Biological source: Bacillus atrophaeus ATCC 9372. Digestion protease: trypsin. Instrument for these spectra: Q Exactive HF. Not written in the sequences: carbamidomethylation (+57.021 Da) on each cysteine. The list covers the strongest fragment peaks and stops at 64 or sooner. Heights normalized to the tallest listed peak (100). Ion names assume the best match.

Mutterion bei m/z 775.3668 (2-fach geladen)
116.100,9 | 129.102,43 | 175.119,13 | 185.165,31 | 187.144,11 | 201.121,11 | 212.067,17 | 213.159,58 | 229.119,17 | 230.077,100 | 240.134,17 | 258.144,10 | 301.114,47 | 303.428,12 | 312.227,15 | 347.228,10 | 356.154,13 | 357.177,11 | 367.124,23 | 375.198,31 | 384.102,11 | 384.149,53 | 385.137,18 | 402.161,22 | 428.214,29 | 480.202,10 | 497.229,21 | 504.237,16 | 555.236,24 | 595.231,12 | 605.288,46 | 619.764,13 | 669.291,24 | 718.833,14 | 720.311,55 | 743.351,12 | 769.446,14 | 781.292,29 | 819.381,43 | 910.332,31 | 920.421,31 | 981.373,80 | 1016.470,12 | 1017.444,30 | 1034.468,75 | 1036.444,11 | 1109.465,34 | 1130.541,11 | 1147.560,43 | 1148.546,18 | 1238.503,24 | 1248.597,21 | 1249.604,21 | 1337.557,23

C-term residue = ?
Arginine (R).

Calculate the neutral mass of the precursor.
1548.719 Da. Working: subtract the proton mass 1.00728 from the m/z, then multiply by 2.

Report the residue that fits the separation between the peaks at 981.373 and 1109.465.
It works out to 128.092, which fits lysine (K) (residue mass 128.095).

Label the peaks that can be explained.
y1 = 175.119 | a2 = 185.165 | b2 = 213.159 | b3 = 312.227 | y9++ = 555.236 | y4 = 595.231 | y10++ = 619.764 | y11++ = 669.291 | y12++ = 718.833 | b7 = 769.446 | y6 = 781.292 | y7 = 910.332 | y8 = 981.373 | y9 = 1109.465 | y10 = 1238.503 | y11 = 1337.557

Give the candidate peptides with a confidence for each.
IVVEKAEGEMCER
Reliability: high, 90%

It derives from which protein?
Isoleucine--tRNA ligase (ileS, A0ABM5LW45), residues 877 to 889.

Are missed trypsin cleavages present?
Missed after K5; count 1.

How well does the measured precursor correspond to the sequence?
The m/z calculates to 775.3711, so the error is -5.5 ppm.

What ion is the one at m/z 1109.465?
m/z 1109.465 is due to y9, that is, the last 9 residues (KAEGEMCER), charge 1+.